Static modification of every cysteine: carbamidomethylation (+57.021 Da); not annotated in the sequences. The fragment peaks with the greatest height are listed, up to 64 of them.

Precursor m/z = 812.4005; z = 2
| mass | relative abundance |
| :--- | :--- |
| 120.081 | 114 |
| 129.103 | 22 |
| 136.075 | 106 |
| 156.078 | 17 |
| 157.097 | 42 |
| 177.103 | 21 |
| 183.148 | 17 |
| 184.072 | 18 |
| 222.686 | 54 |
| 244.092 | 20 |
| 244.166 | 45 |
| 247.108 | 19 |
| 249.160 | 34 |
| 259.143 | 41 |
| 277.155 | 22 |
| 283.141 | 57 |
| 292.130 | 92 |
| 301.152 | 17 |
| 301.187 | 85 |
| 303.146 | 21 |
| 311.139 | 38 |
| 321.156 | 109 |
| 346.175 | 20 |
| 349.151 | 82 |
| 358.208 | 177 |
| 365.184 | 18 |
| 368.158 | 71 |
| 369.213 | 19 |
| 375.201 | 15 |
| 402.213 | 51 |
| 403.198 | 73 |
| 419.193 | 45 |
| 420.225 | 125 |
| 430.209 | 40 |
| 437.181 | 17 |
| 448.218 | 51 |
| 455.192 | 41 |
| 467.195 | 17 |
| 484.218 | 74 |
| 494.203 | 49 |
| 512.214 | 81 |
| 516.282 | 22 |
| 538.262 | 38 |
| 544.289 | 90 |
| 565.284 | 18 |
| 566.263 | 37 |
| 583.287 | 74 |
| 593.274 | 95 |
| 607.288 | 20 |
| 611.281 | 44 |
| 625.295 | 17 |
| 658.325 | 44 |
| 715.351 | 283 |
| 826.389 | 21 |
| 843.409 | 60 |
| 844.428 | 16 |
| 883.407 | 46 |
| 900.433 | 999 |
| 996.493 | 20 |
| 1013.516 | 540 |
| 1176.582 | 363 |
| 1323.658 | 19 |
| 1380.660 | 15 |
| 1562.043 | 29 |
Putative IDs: {"VGSGFYIGQGNWGGPK": "high, 99%"}
Modified residues: none
Calculated monoisotopic mass: 1622.7841 Da
Precursor error: +1.4 ppm
Explained intensity: 79%
Observed mass: 1622.786 Da
Assigned peaks: 244.17 y2, 301.19 y3, 358.21 y4, 544.29 y5, 658.33 y6, 715.35 y7, 843.41 y8, 900.43 y9, 1013.52 y10, 1176.58 y11, 1323.66 y12, 157.10 b2, 301.15 b4, 448.22 b5, 611.28 b6, 826.39 y8-NH3, 883.41 y9-NH3, 996.49 y10-NH3, 283.14 b4-H2O, 430.21 b5-H2O, 593.27 b6-H2O, 129.10 a2, 420.23 a5, 583.29 a6, 249.16 int YI-CO, 277.16 int YI, 292.13 int SGF, 311.14 int FY, 349.15 int GSGF, 368.16 int GFY, 455.19 int SGFY, 120.08 immonium F, 136.08 immonium Y

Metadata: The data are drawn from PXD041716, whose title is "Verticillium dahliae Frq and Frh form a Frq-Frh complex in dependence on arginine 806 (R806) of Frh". Source species: Verticillium dahliae JR2. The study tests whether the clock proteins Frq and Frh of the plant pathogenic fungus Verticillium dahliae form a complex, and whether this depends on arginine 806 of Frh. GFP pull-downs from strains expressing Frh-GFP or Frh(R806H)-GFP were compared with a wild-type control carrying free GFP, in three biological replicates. Experimental condition: strain: JR2; material: mycelium; medium: simulated xylem medium; time: 2 days; extract: GFP pull-down eluate. Proteins were subjected to digestion with trypsin. Analysis was carried out on Q Exactive HF. Fragments with a clear isotope pattern were recalculated as singly charged ions.